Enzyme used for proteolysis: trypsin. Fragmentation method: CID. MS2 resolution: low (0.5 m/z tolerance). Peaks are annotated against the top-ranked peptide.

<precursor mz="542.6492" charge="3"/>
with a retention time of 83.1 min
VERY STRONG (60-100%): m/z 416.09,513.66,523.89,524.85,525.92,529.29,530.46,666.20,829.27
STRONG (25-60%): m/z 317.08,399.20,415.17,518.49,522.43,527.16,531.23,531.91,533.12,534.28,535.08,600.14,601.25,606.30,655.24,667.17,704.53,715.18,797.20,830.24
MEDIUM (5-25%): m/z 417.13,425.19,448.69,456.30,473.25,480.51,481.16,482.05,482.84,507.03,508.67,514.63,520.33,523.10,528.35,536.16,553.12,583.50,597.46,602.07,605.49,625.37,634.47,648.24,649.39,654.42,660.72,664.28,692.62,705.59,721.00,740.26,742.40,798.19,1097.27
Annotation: y3 (317.08); b7++ (399.20); y8++ (415.17); y4 (416.09); y4 isotope (417.13); b4 (425.19); b8++ (456.30); y9++ (480.51); b9++ (513.66); y5 (529.29); b5 (553.12); y6 (600.14); b11++ (606.30); b6-H2O (648.24); b12++ (655.24); b6 (666.20); b6 isotope (667.17); y7 (715.18); b14++ (740.26); b7 (797.20); b7 isotope (798.19); y8 (829.27); b10 (1097.27)
Leading candidate: TPLIQLMNDALVVAK, high, 99%
Theoretical neutral mass: 1624.9222 Da | Mass error: +2.2 ppm | Intensity explained: 45% | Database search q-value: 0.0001 | Order taken from the database: T1-I4, V13-A14